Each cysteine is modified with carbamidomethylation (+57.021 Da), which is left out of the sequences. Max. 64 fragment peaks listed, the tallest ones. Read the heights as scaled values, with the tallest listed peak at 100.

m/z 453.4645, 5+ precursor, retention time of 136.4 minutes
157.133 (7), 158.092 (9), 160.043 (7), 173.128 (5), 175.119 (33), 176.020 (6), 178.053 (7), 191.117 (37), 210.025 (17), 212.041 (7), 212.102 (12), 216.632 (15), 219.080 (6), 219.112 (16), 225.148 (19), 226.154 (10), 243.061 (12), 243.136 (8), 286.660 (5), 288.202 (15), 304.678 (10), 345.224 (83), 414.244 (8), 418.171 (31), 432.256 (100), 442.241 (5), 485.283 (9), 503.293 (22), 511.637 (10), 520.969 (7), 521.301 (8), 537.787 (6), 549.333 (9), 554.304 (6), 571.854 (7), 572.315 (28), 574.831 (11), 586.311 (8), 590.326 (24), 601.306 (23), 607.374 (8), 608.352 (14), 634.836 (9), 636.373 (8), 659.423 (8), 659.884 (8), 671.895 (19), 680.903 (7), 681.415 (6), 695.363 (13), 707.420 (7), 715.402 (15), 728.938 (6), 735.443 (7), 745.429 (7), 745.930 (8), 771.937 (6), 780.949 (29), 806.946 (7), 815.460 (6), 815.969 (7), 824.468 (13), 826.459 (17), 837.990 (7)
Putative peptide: FAPREPKPPKVLEALSASGLR
Confidence: 99%
Molecular formula: C103H171N29O28
Calculated monoisotopic mass: 2262.2848 Da
Precursor mass error: +0.6 ppm
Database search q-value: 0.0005
Neutral mass: 2262.286 Da
Assignments: 158.092 y1-NH3; 175.119 y1; 191.117 a2; 216.632 y4(2+); 219.112 b2; 226.154 int PK; 243.136 int LE; 286.660 y6-H2O(2+); 288.202 y2; 345.224 y3; 414.244 y4-H2O; 432.256 y4; 485.283 y5-H2O; 503.293 y5; 520.969 b14(3+); 521.301 b14(3+) 13C; 572.315 y6-H2O; 574.831 b10(2+); 590.326 y6; 601.306 b5; 608.352 int PREPK; 680.903 b12(2+); 745.429 b13(2+); 745.930 b13(2+) 13C; 771.937 b14-H2O(2+); 780.949 b14(2+); 826.459 b7

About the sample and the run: Digestion protease: trypsin. Recorded on Q Exactive.